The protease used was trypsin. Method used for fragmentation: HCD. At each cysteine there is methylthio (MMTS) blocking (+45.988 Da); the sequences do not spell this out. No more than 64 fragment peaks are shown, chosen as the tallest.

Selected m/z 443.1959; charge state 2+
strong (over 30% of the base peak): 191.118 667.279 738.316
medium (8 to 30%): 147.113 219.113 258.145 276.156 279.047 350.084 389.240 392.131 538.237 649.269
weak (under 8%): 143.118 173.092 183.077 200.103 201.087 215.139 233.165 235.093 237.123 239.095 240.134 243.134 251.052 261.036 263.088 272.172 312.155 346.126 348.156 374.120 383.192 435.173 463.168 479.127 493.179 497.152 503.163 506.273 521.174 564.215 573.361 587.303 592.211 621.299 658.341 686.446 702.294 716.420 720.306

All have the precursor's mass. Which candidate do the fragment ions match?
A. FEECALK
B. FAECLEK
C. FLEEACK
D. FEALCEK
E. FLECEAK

B, which is FAECLEK. b and y ions matched in the spectrum: 2 for A, 9 for B, 2 for C, 5 for D and 2 for E.

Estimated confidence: confident
Fragment assignments: 147.113 is y1, 276.156 is y2, 389.240 is y3, 538.237 is y4, 667.279 is y5, 738.316 is y6, 219.113 is b2, 348.156 is b3, 497.152 is b4, 258.145 is y2-H2O, 649.269 is y5-H2O, 720.306 is y6-H2O, 191.118 is a2, 173.092 is int(AE-CO), 183.077 is int(AE-H2O), 201.087 is int(AE), 215.139 is int(LE-CO), 235.093 is int(CL-CO), 243.134 is int(LE), 251.052 is int(EC-CO), 261.036 is int(EC-H2O), 263.088 is int(CL), 279.047 is int(EC), 350.084 is int(AEC), 374.120 is int(ECL-H2O), 392.131 is int(ECL), 463.168 is int(AECL), 521.174 is int(ECLE)